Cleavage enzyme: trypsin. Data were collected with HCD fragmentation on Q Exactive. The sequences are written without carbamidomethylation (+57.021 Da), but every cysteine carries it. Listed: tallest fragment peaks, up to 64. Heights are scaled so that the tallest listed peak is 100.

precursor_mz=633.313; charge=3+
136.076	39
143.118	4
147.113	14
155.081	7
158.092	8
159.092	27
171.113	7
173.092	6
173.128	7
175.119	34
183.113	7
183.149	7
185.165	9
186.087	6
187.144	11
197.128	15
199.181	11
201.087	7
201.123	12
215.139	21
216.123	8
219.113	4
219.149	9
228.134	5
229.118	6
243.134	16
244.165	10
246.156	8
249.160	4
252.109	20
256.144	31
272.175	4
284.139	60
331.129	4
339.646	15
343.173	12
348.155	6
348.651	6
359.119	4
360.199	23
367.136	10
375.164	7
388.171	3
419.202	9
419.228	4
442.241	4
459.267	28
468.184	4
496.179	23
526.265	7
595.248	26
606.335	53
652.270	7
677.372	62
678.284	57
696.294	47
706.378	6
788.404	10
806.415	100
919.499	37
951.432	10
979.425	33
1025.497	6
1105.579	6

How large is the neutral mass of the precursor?
Multiplying (m/z − 1.00728) by 3 gives a neutral mass of 1896.917 Da.

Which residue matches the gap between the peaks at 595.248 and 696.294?
Measured gap 101.046 versus residue mass 101.048: a match to threonine (T).

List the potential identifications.
HNDEVTPWIEAFVNAR (99%)

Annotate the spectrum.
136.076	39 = none
143.118	4 = none
147.113	14 = none
155.081	7 = none
158.092	8 = y1-NH3
159.092	27 = imm. W
171.113	7 = none
173.092	6 = int. EA-CO
173.128	7 = int. VT-CO
175.119	34 = y1
183.113	7 = int. VT-H2O
183.149	7 = none
185.165	9 = none
186.087	6 = int. NA
187.144	11 = none
197.128	15 = none
199.181	11 = none
201.087	7 = int. EA
201.123	12 = int. VT
215.139	21 = int. IE-CO
216.123	8 = none
219.113	4 = int. AF
219.149	9 = none
228.134	5 = none
229.118	6 = int. EV
243.134	16 = int. IE
244.165	10 = none
246.156	8 = y2
249.160	4 = none
252.109	20 = b2
256.144	31 = int. PW-CO
272.175	4 = none
284.139	60 = int. PW
331.129	4 = none
339.646	15 = b6-H2O++
343.173	12 = y3-NH3
348.155	6 = int. EAF
348.651	6 = b6++
359.119	4 = int. NDE
360.199	23 = y3
367.136	10 = b3
375.164	7 = none
388.171	3 = b7-H2O++
419.202	9 = none
419.228	4 = none
442.241	4 = y4-NH3
459.267	28 = y4
468.184	4 = a4
496.179	23 = b4
526.265	7 = int. PWIE
595.248	26 = b5
606.335	53 = y5
652.270	7 = none
677.372	62 = y6
678.284	57 = b6-H2O
696.294	47 = b6
706.378	6 = none
788.404	10 = y7-H2O
806.415	100 = y7
919.499	37 = y8
951.432	10 = a8
979.425	33 = b8
1025.497	6 = none
1105.579	6 = y9

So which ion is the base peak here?
The ion observed at m/z 806.415 is y7. It represents the last 7 residues (EAFVNAR), charge 1+.